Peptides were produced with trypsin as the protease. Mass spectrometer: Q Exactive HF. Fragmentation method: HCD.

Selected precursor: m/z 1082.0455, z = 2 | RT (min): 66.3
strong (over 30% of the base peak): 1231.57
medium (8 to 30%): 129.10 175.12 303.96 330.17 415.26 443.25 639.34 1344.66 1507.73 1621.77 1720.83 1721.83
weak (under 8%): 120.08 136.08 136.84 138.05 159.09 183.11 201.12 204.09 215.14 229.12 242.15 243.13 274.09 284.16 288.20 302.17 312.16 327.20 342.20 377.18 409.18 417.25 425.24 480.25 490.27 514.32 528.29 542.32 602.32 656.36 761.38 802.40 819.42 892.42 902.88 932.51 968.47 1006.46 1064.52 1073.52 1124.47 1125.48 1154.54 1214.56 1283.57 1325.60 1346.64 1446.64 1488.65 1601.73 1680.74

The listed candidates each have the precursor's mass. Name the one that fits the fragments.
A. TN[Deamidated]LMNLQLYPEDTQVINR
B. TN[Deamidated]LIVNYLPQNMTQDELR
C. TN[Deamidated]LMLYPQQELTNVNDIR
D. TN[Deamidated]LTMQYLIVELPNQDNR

The answer is B.

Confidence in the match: high
Ion assignments: 136.08 (Imm-Y), 175.12 (y1), 201.12 (int(N[Deamidated]L-CO)), 215.14 (int(EL-CO)), 229.12 (int(N[Deamidated]L)), 243.13 (int(EL)), 288.20 (y2), 302.17 (a3), 312.16 (b3-H2O), 327.20 (int(IVN)), 330.17 (b3), 342.20 (int(N[Deamidated]LI)), 415.26 (a4), 417.25 (y3), 425.24 (b4-H2O), 443.25 (b4), 490.27 (int(IVNY)), 514.32 (a5), 542.32 (b5), 639.34 (b6-NH3), 656.36 (b6), 761.38 (y6), 802.40 (b7-NH3), 819.42 (b7), 892.42 (y7), 932.51 (b8), 1006.46 (y8), 1073.52 (precursor-NH3 2+), 1214.56 (y10-NH3), 1231.57 (y10), 1344.66 (y11), 1507.73 (y12), 1621.77 (y13), 1720.83 (y14), 1721.83 (y14 iso1)